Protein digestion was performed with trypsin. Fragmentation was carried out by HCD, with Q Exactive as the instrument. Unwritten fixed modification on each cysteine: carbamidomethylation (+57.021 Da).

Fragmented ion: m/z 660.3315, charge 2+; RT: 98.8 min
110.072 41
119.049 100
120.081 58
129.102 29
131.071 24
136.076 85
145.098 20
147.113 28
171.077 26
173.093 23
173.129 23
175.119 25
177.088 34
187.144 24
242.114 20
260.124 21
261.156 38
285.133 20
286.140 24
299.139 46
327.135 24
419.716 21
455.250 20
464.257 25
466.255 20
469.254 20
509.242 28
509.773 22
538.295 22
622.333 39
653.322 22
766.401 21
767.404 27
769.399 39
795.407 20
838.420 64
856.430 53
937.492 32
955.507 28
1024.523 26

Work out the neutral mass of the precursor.
1318.648 Da [(m/z − 1.00728) × 2].

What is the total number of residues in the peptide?
13 amino acid residues.

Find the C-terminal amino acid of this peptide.
S, serine.

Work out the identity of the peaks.
838.420: b8-H2O+; 120.081: Imm-F; 856.430: b8+; 110.072: Imm-H; 769.399: b7+; 622.333: b6+; 177.088: y2+; 937.492: b9-H2O+; 509.242: b5+; 955.507: b9+; 1024.523: b10-H2O+; 260.124: y3-H2O+; 419.716: b8-H2O++; 469.254: b9-H2O++

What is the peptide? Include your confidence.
{"VNTHGIFSVSTAS": 0.99}

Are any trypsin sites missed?
It has none.

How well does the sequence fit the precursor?
The theoretical value, m/z 660.3331, yields a relative error of -2.5 ppm.

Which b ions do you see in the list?
b5, b6, b7, b8 and b9.